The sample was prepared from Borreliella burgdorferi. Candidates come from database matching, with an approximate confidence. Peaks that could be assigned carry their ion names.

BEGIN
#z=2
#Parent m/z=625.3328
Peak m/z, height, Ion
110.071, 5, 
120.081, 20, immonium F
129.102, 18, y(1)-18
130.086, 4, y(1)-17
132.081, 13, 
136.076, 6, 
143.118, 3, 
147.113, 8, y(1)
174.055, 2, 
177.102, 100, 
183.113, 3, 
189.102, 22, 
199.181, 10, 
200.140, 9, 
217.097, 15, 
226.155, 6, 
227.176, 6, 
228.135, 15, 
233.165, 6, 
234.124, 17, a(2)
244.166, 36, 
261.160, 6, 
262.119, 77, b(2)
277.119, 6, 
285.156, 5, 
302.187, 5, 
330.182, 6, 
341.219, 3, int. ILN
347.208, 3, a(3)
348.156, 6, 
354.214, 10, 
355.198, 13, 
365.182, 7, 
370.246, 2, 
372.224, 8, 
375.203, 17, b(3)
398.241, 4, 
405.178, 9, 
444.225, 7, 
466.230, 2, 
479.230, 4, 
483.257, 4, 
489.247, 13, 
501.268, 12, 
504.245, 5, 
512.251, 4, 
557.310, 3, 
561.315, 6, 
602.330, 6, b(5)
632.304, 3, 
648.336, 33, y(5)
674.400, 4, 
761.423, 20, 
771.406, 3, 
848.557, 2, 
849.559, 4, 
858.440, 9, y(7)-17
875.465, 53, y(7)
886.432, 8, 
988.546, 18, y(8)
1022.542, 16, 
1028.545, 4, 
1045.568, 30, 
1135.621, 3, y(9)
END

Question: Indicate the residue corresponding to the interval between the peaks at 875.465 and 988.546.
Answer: A gap of 113.081 fits leucine or isoleucine (L/I), residue mass 113.084.

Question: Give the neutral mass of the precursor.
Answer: Result 1248.651 Da; calc: (m/z − 1.00728) × 2.

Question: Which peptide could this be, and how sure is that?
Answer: NFILNIN[Deamidated]C[Carbamidomethyl]LK
Est. probability: 90%
Competing matches: NFINLIN[Deamidated]C[Carbamidomethyl]LK (10%)
The order of two neighbouring residues is in doubt.

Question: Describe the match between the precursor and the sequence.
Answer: Since the calculated m/z is 625.3341, the error works out to -2.1 ppm.

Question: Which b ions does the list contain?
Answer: b2, b3 and b5.

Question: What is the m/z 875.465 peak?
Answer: Ion y(7) is the peak at m/z 875.465: the last 7 residues (LNINCLK), charge 1+.